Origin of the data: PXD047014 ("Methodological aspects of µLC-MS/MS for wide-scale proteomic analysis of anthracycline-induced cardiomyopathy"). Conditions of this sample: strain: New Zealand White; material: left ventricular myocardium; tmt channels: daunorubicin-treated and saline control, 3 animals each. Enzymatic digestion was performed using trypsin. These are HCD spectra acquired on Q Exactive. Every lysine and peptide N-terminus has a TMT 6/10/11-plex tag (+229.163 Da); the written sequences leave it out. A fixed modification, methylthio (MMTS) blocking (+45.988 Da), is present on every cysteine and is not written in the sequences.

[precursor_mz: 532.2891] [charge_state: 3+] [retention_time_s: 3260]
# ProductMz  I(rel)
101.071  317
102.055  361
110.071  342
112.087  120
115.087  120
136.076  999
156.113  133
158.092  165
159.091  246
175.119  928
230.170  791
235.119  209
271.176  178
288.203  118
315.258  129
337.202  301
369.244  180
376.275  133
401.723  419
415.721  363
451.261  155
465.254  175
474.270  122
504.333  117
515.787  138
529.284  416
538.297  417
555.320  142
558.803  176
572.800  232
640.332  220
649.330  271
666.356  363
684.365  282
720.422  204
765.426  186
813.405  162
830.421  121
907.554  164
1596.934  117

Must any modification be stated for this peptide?
No modifications to list.

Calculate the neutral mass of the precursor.
1593.845 Da; that is (m/z − 1.00728) times 3.

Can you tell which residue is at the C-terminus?
That is arginine (R).

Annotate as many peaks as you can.
y1+ +R (175.119), y2+ +I (288.203), y3+ +Y (451.261), y4+ +S (538.297), y5+ +Q (666.356), y6+ +V (765.426), b4++ (415.721), b5++ +V (465.254), b6++ +Q (529.284), b7++ +S (572.800), y1-NH3+ (158.092), y2-NH3+ (271.176), y5-NH3+ (649.330), b2-NH3+ (555.320), b3-NH3+ (684.365), b4-NH3+ (813.405), Imm-Q (101.071), Imm-E (102.055), Imm-R-NH3 (112.087), Imm-Y (136.076), Imm-W (159.091), cleaved tag (230.170)

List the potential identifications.
RWEEVQSYIR, 0.99

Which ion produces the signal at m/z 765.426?
Peak at m/z 765.426, assigned y6+: the last 6 residues (VQSYIR), charge 1+.